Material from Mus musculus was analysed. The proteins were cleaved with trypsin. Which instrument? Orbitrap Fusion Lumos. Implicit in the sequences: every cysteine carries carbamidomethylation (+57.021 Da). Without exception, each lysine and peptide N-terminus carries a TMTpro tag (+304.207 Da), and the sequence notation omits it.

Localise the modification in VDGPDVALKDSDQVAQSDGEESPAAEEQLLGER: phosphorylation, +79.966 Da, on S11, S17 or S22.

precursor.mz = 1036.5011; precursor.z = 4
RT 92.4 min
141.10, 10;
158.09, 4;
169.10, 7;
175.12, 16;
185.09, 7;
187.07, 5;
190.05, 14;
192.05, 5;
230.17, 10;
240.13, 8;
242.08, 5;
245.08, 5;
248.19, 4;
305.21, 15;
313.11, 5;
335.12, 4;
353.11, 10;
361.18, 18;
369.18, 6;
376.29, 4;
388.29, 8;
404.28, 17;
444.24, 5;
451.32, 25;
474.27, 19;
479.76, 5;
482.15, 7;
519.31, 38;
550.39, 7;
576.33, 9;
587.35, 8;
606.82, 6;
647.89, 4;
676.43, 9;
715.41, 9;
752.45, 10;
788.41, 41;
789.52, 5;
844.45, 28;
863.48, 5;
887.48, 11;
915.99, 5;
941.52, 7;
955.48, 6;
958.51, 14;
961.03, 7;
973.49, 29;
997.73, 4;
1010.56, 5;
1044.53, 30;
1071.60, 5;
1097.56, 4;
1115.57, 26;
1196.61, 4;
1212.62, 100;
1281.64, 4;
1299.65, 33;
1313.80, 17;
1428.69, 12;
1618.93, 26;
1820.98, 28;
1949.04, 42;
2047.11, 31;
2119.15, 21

It is on S17, making the peptide VDGPDVALKDSDQVAQS(ph)DGEESPAAEEQLLGER. Supporting ion data: y12 at 1299.65 and y13 at 1428.69. Fit: S17, not S22. With the modification on S17 there is a fit to b12 at 1820.98, b13 at 1949.04 and b15 at 2119.15; with it on S11 there is not.

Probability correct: 95%
Identified fragments: int PA-CO = 141.10, y1-NH3 = 158.09, int PA = 169.10, y1 = 175.12, int SP = 185.09, int GE = 187.07, int PAA = 240.13, tag ion = 305.21, y3 = 361.18, int GPDV = 369.18, a1 = 376.29, b1 = 404.28, y4 = 474.27, b2 = 519.31, b3 = 576.33, y5 = 587.35, y11^2 = 606.82, y6 = 715.41, b9^2 = 752.45, b5 = 788.41, y7 = 844.45, b6 = 887.48, y8-H2O = 955.48, b7 = 958.51, y8 = 973.49, y9 = 1044.53, b8 = 1071.60, y10-H2O = 1097.56, y10 = 1115.57, y11 = 1212.62, y12-H2O = 1281.64, y12 = 1299.65, y13 = 1428.69, b10 = 1618.93, b12 = 1820.98, b13 = 1949.04, b15 = 2119.15